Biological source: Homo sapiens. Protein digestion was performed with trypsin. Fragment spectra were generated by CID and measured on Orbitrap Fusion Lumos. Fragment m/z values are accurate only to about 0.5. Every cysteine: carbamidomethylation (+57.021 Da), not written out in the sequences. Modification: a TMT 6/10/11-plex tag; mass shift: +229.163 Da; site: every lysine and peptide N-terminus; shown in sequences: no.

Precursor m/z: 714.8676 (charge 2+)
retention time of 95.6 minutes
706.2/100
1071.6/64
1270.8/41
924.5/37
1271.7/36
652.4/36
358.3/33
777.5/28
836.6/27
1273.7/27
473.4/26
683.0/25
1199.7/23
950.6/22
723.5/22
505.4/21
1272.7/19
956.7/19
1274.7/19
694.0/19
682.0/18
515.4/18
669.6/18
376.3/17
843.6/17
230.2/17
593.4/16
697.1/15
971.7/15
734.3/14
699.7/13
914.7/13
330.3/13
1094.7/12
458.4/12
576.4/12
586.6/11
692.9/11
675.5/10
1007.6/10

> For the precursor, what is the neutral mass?
Take the m/z, subtract 1.00728, multiply what remains by 2, and you get 1427.721 Da.

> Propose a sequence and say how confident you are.
QFFALNGSCR, 0.99

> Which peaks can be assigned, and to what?
593.4  y5
777.5  y7
924.5  y8
1071.6  y9
358.3  b1
505.4  b2
652.4  b3
723.5  b4
836.6  b5
950.6  b6
1007.6  b7
1094.7  b8
330.3  a1
706.2  precursor-18^2